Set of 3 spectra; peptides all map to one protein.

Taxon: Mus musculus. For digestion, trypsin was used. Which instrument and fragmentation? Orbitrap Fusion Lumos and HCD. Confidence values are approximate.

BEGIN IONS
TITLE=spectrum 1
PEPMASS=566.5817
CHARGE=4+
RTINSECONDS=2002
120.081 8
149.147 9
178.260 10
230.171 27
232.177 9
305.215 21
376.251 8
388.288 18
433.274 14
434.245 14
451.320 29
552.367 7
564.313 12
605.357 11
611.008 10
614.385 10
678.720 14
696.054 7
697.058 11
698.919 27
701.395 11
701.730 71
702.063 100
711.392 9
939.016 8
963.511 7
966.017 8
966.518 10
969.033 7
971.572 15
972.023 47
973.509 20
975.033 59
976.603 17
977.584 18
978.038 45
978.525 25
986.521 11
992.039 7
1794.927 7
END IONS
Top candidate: [TMTpro]-QMFRPGK[TMTpro]EETK[TMTpro] (prob. 99%)
Annotated peaks:
- y_1, 451.320
- y_2, 552.367
- y_7 2+, 698.919
- b_1, 433.274
- b_2, 564.313
- b_4 2+, 434.245
- F immonium, 120.081
- whole tag, 305.215

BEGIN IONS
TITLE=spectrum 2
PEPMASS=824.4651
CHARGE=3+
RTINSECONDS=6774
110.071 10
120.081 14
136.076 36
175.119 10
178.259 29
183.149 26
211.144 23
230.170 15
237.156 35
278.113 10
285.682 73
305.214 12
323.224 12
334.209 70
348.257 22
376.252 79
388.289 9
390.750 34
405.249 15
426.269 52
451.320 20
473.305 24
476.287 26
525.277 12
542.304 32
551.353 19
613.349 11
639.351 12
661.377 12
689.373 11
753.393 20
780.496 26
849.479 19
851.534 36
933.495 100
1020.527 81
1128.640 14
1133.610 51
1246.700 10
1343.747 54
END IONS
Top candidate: [TMTpro]-APPPIAYNPLLSPFFPQAAR (prob. 99%)
Annotated peaks:
- y_1, 175.119
- y_5, 542.304
- y_6, 689.373
- y_8, 933.495
- y_9, 1020.527
- y_10, 1133.610
- y_11, 1246.700
- y_12, 1343.747
- b_1, 376.252
- b_2, 473.305
- b_5, 780.496
- b_6, 851.534
- b_8, 1128.640
- y_5-NH3, 525.277
- a_1, 348.257
- int PI-CO, 183.149
- int PI, 211.144
- int YN, 278.113
- int PPPI, 405.249
- int PPPIA, 476.287
- int PPPIAY, 639.351
- F immonium, 120.081
- Y immonium, 136.076
- whole tag, 305.214

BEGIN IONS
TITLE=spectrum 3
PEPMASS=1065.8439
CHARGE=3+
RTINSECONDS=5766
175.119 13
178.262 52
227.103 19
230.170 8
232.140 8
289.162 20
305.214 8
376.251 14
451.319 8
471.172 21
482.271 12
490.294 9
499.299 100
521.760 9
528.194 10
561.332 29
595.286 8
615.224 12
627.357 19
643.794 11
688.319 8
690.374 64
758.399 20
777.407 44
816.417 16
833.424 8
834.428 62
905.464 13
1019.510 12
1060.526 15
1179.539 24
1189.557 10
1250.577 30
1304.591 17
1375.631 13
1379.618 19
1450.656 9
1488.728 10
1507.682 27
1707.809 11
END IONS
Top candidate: [TMTpro]-AGGAESGPEEDALSLGAEAC[Carbamidomethyl]NFMQPLGGR (prob. 99%)
Annotated peaks:
- y_1, 175.119
- y_2, 232.140
- y_3, 289.162
- y_5, 499.299
- y_6, 627.357
- y_7, 758.399
- y_8, 905.464
- y_9, 1019.510
- y_10, 1179.539
- y_11, 1250.577
- y_12, 1379.618
- y_13, 1450.656
- y_14, 1507.682
- y_16, 1707.809
- b_1, 376.251
- b_3, 490.294
- b_4, 561.332
- b_5, 690.374
- b_6, 777.407
- b_7, 834.428
- b_9, 1060.526
- b_10, 1189.557
- b_11, 1304.591
- b_12, 1375.631
- y_5-NH3, 482.271
- b_7-H2O, 816.417
- int PE, 227.103
- int PEED, 471.172
- whole tag, 305.214

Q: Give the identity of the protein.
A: Synaptopodin 2-like protein (Synpo2l, Q8BWB1).

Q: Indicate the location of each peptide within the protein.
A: QMFRPGKEETK (632-642), AGGAESGPEEDALSLGAEACNFMQPLGGR (662-690), APPPIAYNPLLSPFFPQAAR (806-825).

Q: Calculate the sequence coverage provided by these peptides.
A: Sequence coverage is 6% (60 of 975 residues).